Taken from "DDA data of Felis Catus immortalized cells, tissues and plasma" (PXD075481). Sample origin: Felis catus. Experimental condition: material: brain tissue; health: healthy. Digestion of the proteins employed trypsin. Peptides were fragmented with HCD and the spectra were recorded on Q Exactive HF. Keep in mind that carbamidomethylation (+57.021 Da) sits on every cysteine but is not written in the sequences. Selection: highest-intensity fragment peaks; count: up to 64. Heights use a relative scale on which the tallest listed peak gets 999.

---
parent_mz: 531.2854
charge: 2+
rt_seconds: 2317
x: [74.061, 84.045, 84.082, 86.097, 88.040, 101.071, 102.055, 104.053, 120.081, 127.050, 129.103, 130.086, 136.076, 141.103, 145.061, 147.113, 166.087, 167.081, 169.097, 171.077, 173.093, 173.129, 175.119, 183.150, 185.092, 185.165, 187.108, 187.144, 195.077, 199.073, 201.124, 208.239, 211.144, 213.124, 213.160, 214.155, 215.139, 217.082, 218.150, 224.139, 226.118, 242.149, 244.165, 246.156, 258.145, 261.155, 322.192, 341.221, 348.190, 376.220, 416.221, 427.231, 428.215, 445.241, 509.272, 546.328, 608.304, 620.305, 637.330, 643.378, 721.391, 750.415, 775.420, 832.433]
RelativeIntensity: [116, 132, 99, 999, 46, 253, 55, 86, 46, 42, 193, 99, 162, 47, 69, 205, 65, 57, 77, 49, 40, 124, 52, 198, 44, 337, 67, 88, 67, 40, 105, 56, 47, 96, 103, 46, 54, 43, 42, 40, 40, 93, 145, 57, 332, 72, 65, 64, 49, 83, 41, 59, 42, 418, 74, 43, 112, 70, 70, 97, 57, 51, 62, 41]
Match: LSTSAMNLPK
Conf.: 0.90
Alternatives: none close
Modifications: none
Calculated mass: 1060.5587 Da
Share of listed intensity explained: 32%
Cleavages seen: 3 of 9
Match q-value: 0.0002
Protein match: MAP7 domain containing 2 (XPC, A0ABI7VX65)
Taxon: Felis catus
Assignments: 74.061 is immonium T, 84.082 is immonium K-NH3, 86.097 is immonium L/I, 104.053 is immonium M, 129.103 is y1-H2O, 130.086 is y1-NH3, 147.113 is y1, 173.129 is a2, 201.124 is b2, 244.165 is y2